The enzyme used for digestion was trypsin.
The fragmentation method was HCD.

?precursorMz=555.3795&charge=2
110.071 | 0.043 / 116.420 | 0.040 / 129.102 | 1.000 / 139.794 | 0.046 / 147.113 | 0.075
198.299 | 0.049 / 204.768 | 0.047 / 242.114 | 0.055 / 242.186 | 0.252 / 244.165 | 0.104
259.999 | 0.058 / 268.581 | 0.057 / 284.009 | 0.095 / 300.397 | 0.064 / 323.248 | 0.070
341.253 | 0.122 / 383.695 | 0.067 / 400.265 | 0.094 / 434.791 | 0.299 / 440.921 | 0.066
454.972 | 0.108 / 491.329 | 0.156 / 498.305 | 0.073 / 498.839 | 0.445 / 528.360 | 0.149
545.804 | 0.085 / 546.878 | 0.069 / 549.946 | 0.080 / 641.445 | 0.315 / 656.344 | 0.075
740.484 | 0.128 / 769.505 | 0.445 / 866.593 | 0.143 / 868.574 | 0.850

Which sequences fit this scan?
LKVQLKRPK - very high, 99%

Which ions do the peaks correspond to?
m/z 147.113: y(1)+
m/z 244.165: y(2)+
m/z 400.265: y(3)+
m/z 528.360: y(4)+
m/z 641.445: y(5)+
m/z 769.505: y(6)+
m/z 868.574: y(7)+
m/z 434.791: y(7)++
m/z 498.839: y(8)++
m/z 242.186: b(2)+
m/z 341.253: b(3)+
m/z 866.593: b(7)+
m/z 129.102: y(1)-H2O+
m/z 323.248: b(3)-H2O+

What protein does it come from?
CUGBP Elav-like family member 3 (CELF3, Q5SZQ8), residues 451 to 459 (other genes whose proteins hold it: 3).

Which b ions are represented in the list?
b2, b3 and b7.

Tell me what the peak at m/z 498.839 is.
It is y(8)++ at m/z 498.839: the last 8 residues (KVQLKRPK), charge 2+.